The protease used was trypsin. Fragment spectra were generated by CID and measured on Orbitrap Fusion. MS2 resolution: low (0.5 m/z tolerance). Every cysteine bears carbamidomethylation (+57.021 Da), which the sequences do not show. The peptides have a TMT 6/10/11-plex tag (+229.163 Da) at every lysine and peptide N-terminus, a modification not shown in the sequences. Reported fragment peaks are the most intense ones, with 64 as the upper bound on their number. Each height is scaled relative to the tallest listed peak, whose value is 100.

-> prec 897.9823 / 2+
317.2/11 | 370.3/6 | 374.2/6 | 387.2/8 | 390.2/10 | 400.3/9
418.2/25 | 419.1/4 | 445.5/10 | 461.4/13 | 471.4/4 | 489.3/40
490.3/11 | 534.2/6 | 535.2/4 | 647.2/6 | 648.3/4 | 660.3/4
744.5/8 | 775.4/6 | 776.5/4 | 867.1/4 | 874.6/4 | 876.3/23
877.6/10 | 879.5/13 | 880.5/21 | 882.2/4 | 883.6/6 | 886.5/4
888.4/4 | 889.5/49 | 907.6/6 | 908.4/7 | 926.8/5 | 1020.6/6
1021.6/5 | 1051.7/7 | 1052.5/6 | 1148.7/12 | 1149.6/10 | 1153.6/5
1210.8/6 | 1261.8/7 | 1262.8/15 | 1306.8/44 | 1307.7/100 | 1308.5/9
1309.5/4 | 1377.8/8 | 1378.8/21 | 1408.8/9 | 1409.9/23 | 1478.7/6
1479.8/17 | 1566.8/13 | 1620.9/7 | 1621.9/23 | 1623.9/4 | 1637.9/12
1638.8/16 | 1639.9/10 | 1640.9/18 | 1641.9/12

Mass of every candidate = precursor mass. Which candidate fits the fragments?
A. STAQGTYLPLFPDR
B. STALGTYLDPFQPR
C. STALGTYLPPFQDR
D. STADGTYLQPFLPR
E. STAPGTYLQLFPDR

It's E: STAPGTYLQLFPDR.

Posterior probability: 99%
Explained peaks:
317.2,b1
370.3,y3-NH3
387.2,y3
390.2,a2
400.3,b2-H2O
418.2,b2
419.1,b2 isotope
461.4,a3
471.4,b3-H2O
489.3,b3
490.3,b3 isotope
534.2,y4
647.2,y5
744.5,b6
775.4,y6
879.5,a7
888.4,y7
907.6,b7
1020.6,b8
1051.7,y8
1148.7,b9
1149.6,b9 isotope
1261.8,b10
1306.8,y11
1377.8,y12
1408.8,b11
1478.7,y13
1620.9,b13